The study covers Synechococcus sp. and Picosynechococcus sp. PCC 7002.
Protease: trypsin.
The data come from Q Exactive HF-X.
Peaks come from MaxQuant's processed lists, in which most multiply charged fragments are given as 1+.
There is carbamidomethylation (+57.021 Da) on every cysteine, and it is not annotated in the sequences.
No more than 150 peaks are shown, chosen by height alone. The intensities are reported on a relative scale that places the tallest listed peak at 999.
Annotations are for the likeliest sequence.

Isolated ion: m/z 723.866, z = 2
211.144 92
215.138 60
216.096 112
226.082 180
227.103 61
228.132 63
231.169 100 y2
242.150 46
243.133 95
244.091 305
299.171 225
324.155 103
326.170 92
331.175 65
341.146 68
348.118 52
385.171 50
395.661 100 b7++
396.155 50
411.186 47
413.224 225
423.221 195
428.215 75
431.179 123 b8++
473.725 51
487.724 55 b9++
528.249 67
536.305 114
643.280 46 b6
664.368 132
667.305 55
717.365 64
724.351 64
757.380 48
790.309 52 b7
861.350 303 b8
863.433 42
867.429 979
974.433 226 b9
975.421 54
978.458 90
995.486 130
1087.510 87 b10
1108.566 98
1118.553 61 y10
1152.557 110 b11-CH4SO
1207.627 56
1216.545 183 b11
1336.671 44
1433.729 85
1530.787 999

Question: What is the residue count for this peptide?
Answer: Residue count: 13.

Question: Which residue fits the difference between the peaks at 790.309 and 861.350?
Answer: The two peaks differ by 71.041; this matches alanine (A), residue mass 71.037.

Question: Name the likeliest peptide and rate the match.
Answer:
- RGDNAEM[Oxidation]AIIELV (very high)

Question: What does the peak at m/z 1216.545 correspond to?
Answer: mz=1216.545; ion=b11; description=the first 11 residues (RGDNAEMAIIE), charge 1+

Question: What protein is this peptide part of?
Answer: Large ribosomal subunit protein bL17 (rplQ, B1XJI3, Picosynechococcus sp.), residues 104 to 116.

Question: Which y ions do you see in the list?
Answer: y2 and y10.